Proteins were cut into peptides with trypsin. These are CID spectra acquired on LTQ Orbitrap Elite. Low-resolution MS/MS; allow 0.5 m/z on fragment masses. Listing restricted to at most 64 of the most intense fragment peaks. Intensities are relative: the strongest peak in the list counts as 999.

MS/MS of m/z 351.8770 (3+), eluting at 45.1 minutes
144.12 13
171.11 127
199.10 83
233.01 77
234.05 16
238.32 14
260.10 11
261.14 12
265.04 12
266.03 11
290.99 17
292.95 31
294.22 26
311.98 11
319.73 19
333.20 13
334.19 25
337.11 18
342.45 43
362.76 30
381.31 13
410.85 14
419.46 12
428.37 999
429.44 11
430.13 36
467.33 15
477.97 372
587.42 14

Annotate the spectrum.
* 171.11 = a2
* 199.10 = b2
* 294.22 = y5 2+
* 362.76 = y6 2+
* 428.37 = y7 2+
* 477.97 = y8 2+

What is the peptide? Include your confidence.
1. VVMHLDVLK (prob. 99%)

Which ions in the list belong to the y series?
y5, y6, y7 and y8.

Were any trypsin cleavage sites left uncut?
No missed cleavages.